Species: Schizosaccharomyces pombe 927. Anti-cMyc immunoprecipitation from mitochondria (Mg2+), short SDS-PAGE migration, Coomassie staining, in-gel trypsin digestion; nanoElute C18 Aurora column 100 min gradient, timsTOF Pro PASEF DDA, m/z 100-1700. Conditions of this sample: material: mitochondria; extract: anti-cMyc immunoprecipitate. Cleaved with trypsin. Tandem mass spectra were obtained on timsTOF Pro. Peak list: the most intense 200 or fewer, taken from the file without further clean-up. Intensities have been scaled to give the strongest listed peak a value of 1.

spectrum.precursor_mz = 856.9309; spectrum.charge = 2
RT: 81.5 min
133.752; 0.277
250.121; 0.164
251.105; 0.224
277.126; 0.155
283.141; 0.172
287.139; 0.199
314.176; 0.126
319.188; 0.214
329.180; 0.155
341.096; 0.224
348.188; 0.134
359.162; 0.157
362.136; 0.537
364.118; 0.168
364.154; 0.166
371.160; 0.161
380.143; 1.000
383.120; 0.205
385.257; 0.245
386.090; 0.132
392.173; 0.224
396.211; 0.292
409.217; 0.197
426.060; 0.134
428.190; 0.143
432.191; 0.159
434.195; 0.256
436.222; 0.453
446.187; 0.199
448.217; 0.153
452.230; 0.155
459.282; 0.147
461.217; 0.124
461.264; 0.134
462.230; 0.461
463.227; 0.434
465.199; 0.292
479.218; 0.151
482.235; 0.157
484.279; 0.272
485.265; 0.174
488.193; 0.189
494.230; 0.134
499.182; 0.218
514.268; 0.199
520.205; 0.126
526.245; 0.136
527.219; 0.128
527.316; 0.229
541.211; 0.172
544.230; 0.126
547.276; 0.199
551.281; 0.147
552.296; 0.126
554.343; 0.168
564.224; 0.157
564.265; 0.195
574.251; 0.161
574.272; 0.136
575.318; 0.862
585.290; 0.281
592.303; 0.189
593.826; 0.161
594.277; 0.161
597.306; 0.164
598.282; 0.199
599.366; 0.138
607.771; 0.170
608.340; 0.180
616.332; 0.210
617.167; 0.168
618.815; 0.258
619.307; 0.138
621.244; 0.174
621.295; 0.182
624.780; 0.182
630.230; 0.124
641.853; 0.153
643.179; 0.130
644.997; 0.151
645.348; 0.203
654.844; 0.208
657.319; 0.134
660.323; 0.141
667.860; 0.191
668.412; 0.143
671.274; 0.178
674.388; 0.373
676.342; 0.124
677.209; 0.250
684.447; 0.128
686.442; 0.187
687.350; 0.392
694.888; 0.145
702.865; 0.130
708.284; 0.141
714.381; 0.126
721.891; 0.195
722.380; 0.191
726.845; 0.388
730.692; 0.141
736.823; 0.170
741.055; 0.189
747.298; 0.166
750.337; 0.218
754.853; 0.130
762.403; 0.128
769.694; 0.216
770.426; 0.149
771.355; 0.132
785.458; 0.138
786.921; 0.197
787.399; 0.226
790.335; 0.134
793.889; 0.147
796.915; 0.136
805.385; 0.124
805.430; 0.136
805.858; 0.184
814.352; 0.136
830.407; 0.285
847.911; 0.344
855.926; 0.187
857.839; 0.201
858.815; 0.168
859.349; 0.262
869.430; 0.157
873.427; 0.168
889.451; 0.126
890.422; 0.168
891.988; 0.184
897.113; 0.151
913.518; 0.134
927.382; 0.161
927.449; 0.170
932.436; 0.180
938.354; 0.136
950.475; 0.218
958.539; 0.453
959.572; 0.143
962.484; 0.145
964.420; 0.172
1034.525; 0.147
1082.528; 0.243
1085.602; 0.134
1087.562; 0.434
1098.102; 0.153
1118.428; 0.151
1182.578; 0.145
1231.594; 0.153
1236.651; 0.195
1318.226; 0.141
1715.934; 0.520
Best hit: YSEVFEGLNVLNNSK (prob. 99%)
Modified residues: none
Formula: C76H117N19O26
Matched intensity: 14%
Source protein: Casein kinase II subunit alpha (cka1, P40231)
Position in protein: 54-68
Precursor neutral mass: 1711.847 Da
Ions assigned:
  251.11 b2
  348.19 y3
  362.14 b3-H2O
  380.14 b3
  462.23 y4
  479.22 b4
  575.32 y5
  674.39 y6
  770.43 y7-H2O
  958.54 y9